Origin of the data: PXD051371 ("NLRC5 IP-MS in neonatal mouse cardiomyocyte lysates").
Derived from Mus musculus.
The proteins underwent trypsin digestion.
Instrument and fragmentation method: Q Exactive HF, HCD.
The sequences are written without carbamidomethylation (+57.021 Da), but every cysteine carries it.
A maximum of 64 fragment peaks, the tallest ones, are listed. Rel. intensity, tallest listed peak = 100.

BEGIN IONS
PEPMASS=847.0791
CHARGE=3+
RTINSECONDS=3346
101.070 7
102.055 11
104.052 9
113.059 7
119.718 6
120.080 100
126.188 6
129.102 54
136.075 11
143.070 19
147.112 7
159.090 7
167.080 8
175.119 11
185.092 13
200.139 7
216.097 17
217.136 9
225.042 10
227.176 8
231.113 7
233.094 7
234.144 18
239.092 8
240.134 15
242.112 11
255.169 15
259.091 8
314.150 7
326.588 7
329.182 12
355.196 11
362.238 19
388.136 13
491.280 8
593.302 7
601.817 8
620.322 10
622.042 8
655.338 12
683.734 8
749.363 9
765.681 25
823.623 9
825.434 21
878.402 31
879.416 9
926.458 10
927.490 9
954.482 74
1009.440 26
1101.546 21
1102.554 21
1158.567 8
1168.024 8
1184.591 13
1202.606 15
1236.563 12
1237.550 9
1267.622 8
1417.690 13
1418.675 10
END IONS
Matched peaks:
* 147.112 = y1
* 234.144 = y2
* 362.238 = y3
* 491.280 = y4
* 620.322 = y5
* 749.363 = y6
* 878.402 = y7
* 1009.440 = y8
* 1236.563 = y10
* 255.169 = b2
* 655.338 = b5
* 825.434 = b7
* 954.482 = b8
* 1101.546 = b9
* 1202.606 = b10
* 1417.690 = b12
* 129.102 = y1-18
* 1184.591 = b10-18
* 227.176 = a2
* 216.097 = int. TN
* 259.091 = int. EE
* 329.182 = int. TNL
* 388.136 = int. EEE
* 102.055 = immonium E
* 104.052 = immonium M
* 120.080 = immonium F
* 1102.554 = b9 iso1
Leading candidate: [Formyl]-LLEDRVAEFTTNLMEEEEKSK, probability 85%
Modified residues: formylation on the N-terminus; Backbone bonds with an ion: 16 of 20; Taxon: Mus musculus; Order not fixed by the main ion series: L1-L2, E3-R5, V6-A7